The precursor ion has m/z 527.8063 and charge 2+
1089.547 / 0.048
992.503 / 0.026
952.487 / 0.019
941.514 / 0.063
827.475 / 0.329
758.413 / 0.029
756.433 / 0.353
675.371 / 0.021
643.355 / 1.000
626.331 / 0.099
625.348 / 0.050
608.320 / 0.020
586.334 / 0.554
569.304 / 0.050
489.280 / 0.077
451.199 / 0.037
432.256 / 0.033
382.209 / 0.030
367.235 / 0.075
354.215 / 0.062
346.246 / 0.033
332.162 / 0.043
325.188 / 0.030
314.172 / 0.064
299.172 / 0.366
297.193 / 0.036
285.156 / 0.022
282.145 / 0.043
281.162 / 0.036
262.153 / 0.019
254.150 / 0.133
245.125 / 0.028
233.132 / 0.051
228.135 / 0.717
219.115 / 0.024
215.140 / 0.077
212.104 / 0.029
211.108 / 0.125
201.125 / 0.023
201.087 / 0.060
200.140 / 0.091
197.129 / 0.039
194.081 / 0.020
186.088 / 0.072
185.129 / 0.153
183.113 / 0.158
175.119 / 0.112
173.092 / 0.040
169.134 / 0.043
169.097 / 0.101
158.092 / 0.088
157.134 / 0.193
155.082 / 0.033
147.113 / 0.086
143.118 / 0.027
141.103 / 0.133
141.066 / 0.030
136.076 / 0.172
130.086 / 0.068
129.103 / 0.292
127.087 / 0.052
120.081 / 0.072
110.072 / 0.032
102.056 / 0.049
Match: LNALGPGGLSR
Confidence: confident, 99%
Mods: none; Share of listed intensity explained: 66%; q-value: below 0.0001; Observed mass: 1053.598 Da; Stretches of unproven order: G8-L9
Assigned peaks: 127.087 int(GP-CO), 155.082 int(GP), 158.092 y1-NH3, 175.119 y1, 183.113 int(LS-H2O), 186.088 int(NA), 200.140 a2, 201.125 int(LS), 211.108 b2-NH3, 212.104 int(GPG), 228.135 b2, 245.125 y2-NH3, 262.153 y2, 281.162 b3-H2O, 282.145 b3-NH3, 285.156 y6-NH3++, 299.172 b3, 325.188 int(LGPG), 432.256 y4, 489.280 y5, 569.304 y6-NH3, 586.334 y6, 625.348 y7-H2O, 626.331 y7-NH3, 643.355 y7, 756.433 y8, 827.475 y9, 941.514 y10
Likely also present: LAEIPAYM(ox)VDDAKK (3+), giving 147.113 y1, 185.129 b2, 314.172 b3, 346.246 y3, 675.371 y6, 758.413 b7

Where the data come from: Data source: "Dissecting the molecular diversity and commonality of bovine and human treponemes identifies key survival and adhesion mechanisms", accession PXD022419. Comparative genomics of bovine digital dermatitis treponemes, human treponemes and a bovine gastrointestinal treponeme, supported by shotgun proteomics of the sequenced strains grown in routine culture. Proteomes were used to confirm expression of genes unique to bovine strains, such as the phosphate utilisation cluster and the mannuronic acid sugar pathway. Conditions of this sample: material: cell pellet. Protein digestion was performed with trypsin. Tandem mass spectra were obtained on Q Exactive.